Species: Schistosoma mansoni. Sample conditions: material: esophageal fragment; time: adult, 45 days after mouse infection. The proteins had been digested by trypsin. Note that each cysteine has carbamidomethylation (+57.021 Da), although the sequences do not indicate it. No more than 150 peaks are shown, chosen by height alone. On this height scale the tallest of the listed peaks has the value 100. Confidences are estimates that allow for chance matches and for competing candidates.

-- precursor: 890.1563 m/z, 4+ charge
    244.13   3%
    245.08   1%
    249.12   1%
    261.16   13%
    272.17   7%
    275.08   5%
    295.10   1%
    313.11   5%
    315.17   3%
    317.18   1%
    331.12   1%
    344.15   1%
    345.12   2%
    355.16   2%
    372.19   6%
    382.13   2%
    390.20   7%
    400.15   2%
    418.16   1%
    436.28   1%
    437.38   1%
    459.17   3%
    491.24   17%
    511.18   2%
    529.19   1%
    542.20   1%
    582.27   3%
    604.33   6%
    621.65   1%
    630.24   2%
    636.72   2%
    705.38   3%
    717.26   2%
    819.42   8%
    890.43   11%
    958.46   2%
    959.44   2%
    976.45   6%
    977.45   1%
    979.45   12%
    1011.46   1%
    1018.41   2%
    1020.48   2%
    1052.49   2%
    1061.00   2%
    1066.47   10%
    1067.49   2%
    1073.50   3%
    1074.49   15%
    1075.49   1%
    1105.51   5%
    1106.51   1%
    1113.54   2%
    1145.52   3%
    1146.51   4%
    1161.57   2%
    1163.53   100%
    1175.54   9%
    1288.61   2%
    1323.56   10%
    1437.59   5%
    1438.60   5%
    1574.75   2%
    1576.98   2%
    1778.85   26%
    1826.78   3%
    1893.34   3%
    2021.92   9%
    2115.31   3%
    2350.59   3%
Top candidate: ESNSETSKIEKDEVMSLNVNCPSCNTLTENK [very high, 99%]
Modified residues: only the fixed ones; Chemical formula: C142H237N41O59S3; Error: -0.2 ppm; Intensity explained: 71%; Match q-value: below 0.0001; Protein match: Putative zinc finger protein (A0A3Q0KMC4); Precursor neutral mass: 3556.596 Da; Stretches of unproven order: E1-N3, E5-I9, K11-N18, N30-K31
Annotation: y2 at 261.16; y3 at 390.20; y4 at 491.24; y5 at 604.33; y6 at 705.38; y7 at 819.42; y8 at 979.45; y9 at 1066.47; y10 at 1163.53; y10++ at 582.27; y11 at 1323.56; y12 at 1437.59; b3 at 331.12; b4 at 418.16; b9 at 976.45; b10 at 1105.51; b18 at 2021.92; b18++ at 1011.46; b19++ at 1061.00; y2-NH3 at 244.13; y3-H2O at 372.19; y10-H2O at 1145.52; y10-NH3 at 1146.51; b3-H2O at 313.11; b4-H2O at 400.15; b5-H2O at 529.19; b6-H2O at 630.24; b7-H2O at 717.26; b9-H2O at 958.46; b9-NH3 at 959.44; b19-NH3++ at 1052.49; internal DE at 245.08; internal NC at 275.08; internal SLN at 315.17; internal TSK at 317.18; internal DEV at 344.15; internal CPS at 345.12; internal NCPS at 459.17; b9 M+1 at 977.45; b10 M+1 at 1106.51; y12 M+1 at 1438.60